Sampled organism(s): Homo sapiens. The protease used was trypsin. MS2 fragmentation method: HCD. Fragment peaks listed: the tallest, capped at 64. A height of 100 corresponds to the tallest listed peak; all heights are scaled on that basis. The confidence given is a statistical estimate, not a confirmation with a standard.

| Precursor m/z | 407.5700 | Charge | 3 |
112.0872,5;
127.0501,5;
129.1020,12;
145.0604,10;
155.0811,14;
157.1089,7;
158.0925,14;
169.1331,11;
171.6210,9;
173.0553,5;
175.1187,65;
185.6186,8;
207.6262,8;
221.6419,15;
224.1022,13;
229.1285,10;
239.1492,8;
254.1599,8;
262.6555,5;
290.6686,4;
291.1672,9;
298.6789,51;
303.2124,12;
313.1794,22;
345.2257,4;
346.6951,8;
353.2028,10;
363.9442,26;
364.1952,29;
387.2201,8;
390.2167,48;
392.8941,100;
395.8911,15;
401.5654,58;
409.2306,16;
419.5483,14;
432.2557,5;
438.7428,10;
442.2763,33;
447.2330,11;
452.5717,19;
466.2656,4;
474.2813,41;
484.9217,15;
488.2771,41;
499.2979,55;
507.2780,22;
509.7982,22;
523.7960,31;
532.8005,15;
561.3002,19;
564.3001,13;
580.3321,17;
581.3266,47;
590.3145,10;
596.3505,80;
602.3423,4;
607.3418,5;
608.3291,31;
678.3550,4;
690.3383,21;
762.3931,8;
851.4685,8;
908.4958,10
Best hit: RRGPGTPGPVAR
Probability: 99%
Other contenders: n/a
Modifications: none; Elemental formula: C51H89N21O14; Calculated mass: 1219.6898 Da; Cleavages seen: 10 of 11; Protein's organism: Homo sapiens; Observed mass: 1219.688 Da; Order not shown by the fragments: P4-G5
Fragment ions:
112.0872,5 "imm. R-NH3";
127.0501,5 "?";
129.1020,12 "?";
145.0604,10 "?";
155.0811,14 "internal GP";
157.1089,7 "b2++";
158.0925,14 "y1-NH3";
169.1331,11 "?";
171.6210,9 "?";
173.0553,5 "?";
175.1187,65 "y1";
185.6186,8 "b3++";
207.6262,8 "?";
221.6419,15 "y4++";
224.1022,13 "?";
229.1285,10 "y2-NH3";
239.1492,8 "?";
254.1599,8 "?";
262.6555,5 "b5++";
290.6686,4 "?";
291.1672,9 "?";
298.6789,51 "y6++";
303.2124,12 "?";
313.1794,22 "b6++";
345.2257,4 "y3";
346.6951,8 "?";
353.2028,10 "b3-NH3";
363.9442,26 "?";
364.1952,29 "?";
387.2201,8 "?";
390.2167,48 "b8++";
392.8941,100 "?";
395.8911,15 "?";
401.5654,58 "prec-H2O+++";
409.2306,16 "?";
419.5483,14 "?";
432.2557,5 "?";
438.7428,10 "b9++";
442.2763,33 "y4";
447.2330,11 "?";
452.5717,19 "?";
466.2656,4 "?";
474.2813,41 "?";
484.9217,15 "?";
488.2771,41 "b10++";
499.2979,55 "y5";
507.2780,22 "b5-NH3";
509.7982,22 "?";
523.7960,31 "b11++";
532.8005,15 "y11++";
561.3002,19 "?";
564.3001,13 "?";
580.3321,17 "?";
581.3266,47 "?";
590.3145,10 "?";
596.3505,80 "y6";
602.3423,4 "?";
607.3418,5 "b6-H2O";
608.3291,31 "b6-NH3";
678.3550,4 "?";
690.3383,21 "?";
762.3931,8 "b8-NH3";
851.4685,8 "y9";
908.4958,10 "y10"